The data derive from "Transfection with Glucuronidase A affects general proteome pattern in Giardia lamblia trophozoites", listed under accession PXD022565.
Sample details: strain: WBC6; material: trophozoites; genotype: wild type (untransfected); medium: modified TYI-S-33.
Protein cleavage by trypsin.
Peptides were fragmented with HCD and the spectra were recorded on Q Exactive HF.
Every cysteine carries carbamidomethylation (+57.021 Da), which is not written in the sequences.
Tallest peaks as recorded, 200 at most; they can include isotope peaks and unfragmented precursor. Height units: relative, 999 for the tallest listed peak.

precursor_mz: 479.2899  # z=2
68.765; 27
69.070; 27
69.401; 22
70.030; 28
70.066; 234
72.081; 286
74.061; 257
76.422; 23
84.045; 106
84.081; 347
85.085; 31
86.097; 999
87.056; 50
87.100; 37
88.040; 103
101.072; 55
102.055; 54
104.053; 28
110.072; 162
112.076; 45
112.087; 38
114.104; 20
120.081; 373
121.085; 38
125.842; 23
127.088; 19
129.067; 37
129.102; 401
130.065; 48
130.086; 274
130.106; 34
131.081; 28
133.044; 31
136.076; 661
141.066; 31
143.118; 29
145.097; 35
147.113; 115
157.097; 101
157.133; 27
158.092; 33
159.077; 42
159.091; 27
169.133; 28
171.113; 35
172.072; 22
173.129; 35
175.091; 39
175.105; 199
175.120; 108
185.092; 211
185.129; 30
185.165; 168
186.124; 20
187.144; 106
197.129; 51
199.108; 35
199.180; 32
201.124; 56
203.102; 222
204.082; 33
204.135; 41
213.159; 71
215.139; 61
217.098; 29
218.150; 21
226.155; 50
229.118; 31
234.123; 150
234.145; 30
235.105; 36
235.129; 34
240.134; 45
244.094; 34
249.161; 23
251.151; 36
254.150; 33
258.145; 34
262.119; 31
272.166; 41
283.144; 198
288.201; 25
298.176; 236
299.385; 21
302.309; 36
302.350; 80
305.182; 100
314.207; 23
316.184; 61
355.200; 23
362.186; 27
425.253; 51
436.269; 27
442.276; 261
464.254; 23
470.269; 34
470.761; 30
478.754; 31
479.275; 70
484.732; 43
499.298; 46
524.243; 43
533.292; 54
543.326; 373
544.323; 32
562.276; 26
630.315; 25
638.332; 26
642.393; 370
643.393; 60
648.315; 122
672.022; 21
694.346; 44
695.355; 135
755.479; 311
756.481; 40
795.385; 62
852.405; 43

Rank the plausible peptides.
TTLVTPGLR
Match confidence: 99%

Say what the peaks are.
70.066 = imm(P), 72.081 = imm(V), 74.061 = a1, 86.097 = imm(L/I), 87.100 = imm(L/I) 13C, 112.087 = imm(R-NH3), 143.118 = int(GL-CO), 158.092 = y1-NH3, 171.113 = int(GL), 173.129 = int(VT-CO), 175.105 = a2, 175.120 = y1, 185.092 = b2-H2O, 185.165 = int(LV-CO), 187.144 = int(TL-CO), 197.129 = int(TL-H2O), 199.108 = int(TP), 201.124 = int(VT), 203.102 = b2, 213.159 = int(LV), 215.139 = int(TL), 272.166 = y5 2+, 288.201 = y2, 298.176 = b3-H2O, 314.207 = int(TLV), 316.184 = b3, 355.200 = int(VTPG), 425.253 = y4-NH3, 442.276 = y4, 543.326 = y5, 642.393 = y6, 643.393 = y6 13C, 755.479 = y7, 756.481 = y7 13C

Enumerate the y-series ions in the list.
y1, y2, y4, y5, y6 and y7.

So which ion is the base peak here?
m/z 86.097: imm(L/I), the immonium ion of leucine or isoleucine.

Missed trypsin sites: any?
No missed sites.